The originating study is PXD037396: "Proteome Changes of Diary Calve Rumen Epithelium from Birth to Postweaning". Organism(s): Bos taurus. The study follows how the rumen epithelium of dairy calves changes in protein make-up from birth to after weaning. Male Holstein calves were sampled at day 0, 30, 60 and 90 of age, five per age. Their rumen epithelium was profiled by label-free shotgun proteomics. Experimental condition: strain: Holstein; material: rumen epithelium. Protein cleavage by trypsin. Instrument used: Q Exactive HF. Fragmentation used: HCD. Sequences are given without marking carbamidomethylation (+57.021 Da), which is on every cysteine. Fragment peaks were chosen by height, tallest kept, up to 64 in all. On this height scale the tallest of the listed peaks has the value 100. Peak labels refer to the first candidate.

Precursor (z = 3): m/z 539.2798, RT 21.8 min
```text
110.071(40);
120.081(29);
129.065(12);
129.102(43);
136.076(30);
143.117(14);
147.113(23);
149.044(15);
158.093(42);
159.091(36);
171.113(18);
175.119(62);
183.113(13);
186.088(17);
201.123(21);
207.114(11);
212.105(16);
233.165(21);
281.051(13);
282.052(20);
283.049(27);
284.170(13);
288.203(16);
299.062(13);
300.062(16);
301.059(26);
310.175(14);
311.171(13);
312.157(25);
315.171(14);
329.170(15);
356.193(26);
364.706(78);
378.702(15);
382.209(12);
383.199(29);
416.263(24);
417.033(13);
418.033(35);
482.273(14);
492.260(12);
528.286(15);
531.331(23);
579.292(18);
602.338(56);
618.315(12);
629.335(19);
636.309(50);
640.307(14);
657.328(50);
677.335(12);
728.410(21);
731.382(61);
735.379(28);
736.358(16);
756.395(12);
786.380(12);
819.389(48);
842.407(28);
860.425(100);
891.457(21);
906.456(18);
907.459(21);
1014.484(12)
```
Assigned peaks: y1-NH3 (158.093), immonium W (159.091), y1 (175.119), y2 (288.203), b5(2+) (329.170), b6(2+) (378.702), y3 (416.263), b4 (528.286), y4 (602.338), a5 (629.335), b5-NH3 (640.307), b5 (657.328), y5 (731.382), b6 (756.395), y6-H2O (842.407), y6 (860.425), b8 (1014.484)
First choice: RKENEVEEWQLR (confident)
PTMs: none; Theoretical neutral mass: 1614.8114 Da; Precursor error: +3.8 ppm; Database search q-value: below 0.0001; Source protein: Ezrin (EZR, P31976); Protein's organism: Bos taurus; Neutral mass: 1614.818 Da; Order not fixed by the main ion series: R1-N4